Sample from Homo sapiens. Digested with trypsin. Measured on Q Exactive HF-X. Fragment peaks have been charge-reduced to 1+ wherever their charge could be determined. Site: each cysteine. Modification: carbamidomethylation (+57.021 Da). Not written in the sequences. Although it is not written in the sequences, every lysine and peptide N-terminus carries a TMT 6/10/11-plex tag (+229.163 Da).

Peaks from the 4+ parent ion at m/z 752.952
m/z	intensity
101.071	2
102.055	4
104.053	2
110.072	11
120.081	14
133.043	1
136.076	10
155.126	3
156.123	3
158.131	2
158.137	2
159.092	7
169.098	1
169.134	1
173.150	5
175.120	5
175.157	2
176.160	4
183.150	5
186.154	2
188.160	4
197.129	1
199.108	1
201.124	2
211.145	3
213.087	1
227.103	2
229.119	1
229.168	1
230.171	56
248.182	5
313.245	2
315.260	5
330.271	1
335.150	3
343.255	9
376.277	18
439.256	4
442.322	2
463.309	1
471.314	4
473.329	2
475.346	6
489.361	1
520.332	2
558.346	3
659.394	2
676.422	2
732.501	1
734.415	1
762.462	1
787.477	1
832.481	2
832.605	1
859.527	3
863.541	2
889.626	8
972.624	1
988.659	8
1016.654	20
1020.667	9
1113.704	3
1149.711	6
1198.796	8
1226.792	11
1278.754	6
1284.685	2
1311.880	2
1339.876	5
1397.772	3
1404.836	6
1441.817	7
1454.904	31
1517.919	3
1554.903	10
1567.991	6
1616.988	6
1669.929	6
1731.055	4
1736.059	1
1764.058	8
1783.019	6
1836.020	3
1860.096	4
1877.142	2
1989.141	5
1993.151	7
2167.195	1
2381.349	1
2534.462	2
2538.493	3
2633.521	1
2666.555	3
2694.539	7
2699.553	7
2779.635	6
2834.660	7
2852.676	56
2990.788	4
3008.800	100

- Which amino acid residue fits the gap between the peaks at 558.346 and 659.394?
  A gap of 101.048 fits threonine (T), residue mass 101.048.

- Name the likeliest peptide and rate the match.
  LQSTKPIIDLYEEMGKVK
Posterior probability: 0.99

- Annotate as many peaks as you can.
  precursor = 3008.800 | intact tag = 230.171 | b9 = 1454.904 | b5 = 1016.654 | y1 = 376.277 | b7 = 1226.792 | imm(Y) = 136.076 | y9 = 1554.903 | b1 = 343.255 | y5 = 1020.667 | a7 = 1198.796 | y4 = 889.626 | a5 = 988.659 | y13 = 1993.151 | y8 = 1441.817 | y6 = 1149.711 | y11 = 1783.019 | b10 = 1567.991 | y10 = 1669.929 | y2 = 475.346 | y7 = 1278.754 | a1 = 315.260 | b13 = 1989.141 | b8 = 1339.876 | b12 = 1860.096 | b2 = 471.314 | imm(E) = 102.055 | int(PIID) = 439.256 | b11 = 1731.055 | y16 = 2538.493 | y17 = 2666.555 | b6 = 1113.704 | b3 = 558.346 | imm(Q) = 101.071 | b4 = 659.394 | a8 = 1311.880 | b16 = 2534.462 | imm(M) = 104.053 | y3 = 832.605 | b17 = 2633.521

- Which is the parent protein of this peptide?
  UMP-CMP kinase (CMPK1, P30085), residues 156 to 173.

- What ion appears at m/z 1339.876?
  The ion at m/z 1339.876 is b8, corresponding to the first 8 residues (LQSTKPII), charge 1+.

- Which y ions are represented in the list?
  y1, y2, y3, y4, y5, y6, y7, y8, y9, y10, y11, y13, y16 and y17.